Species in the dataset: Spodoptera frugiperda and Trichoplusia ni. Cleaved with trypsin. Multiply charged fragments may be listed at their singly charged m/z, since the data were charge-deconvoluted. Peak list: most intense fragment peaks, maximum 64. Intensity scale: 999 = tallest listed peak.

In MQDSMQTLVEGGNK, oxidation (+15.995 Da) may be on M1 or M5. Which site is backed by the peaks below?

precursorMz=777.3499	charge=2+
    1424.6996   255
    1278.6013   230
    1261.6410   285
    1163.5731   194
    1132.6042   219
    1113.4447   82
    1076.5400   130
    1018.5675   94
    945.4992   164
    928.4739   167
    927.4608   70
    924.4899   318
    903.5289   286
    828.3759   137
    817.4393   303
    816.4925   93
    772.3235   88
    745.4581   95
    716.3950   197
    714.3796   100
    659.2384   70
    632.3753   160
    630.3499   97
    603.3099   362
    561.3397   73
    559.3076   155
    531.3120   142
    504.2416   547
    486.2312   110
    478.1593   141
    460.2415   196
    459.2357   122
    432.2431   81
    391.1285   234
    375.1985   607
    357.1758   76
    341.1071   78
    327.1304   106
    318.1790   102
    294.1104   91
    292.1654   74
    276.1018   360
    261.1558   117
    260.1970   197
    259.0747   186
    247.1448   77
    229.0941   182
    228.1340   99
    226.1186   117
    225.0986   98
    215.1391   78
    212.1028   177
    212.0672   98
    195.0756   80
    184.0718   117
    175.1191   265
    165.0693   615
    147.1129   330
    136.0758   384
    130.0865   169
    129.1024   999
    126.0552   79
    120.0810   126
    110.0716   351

Answer: M1 (M(ox)QDSMQTLVEGGNK). The modification must be on M1, not on M5, to fit b2 at 276.1018, b3 at 391.1285 and y12 at 1278.6013.

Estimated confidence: firm
Fragment annotation:
* 147.1129 = y1
* 261.1558 = y2
* 318.1790 = y3
* 375.1985 = y4
* 504.2416 = y5
* 603.3099 = y6
* 716.3950 = y7
* 817.4393 = y8
* 945.4992 = y9
* 1076.5400 = y10
* 1163.5731 = y11
* 1278.6013 = y12
* 276.1018 = b2
* 391.1285 = b3
* 478.1593 = b4
* 129.1024 = y1-18
* 130.0865 = y1-17
* 486.2312 = y5-18
* 928.4739 = y9-17
* 212.1028 = b2-64
* 259.0747 = b2-17
* 327.1304 = b3-64
* 229.0941 = internal GGN